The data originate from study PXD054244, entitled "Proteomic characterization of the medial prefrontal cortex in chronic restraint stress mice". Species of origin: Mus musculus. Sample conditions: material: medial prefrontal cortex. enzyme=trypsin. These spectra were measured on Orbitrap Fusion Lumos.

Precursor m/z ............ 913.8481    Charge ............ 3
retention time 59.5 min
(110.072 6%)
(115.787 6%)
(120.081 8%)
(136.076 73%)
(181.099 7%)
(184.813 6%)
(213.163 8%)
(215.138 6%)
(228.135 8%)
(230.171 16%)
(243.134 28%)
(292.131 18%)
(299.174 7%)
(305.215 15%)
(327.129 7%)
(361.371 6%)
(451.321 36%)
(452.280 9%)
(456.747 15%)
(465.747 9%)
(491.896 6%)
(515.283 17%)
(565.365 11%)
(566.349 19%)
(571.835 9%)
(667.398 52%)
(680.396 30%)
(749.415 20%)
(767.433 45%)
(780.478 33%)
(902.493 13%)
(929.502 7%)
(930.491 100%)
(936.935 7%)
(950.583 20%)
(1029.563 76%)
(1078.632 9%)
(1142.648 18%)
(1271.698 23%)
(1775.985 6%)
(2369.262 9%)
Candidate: (+304.21)-FIDSYVLEYQVQGLLTDK(+304.21) (99%)
Theoretical neutral mass: 2738.5028 Da | Mass error: +7.2 ppm | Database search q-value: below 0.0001 | Precursor neutral mass: 2738.522 Da | Order not fixed by the main ion series: Y9-V11, G13-L14
Labelled peaks: 120.081 imm. F, 136.076 imm. Y, 215.138 int. LT, 228.135 int. QV, 243.134 int. LE, 292.131 int. YQ, 299.174 int. QGL, 305.215 tag ion, 451.321 y1+, 452.280 b1+, 565.365 b2+, 566.349 y2+, 667.398 y3+, 680.396 b3+, 749.415 b4-H2O+, 767.433 b4+, 780.478 y4+, 902.493 a5+, 930.491 b5+, 950.583 y6+, 1029.563 b6+, 1078.632 y7+, 1142.648 b7+, 1271.698 b8+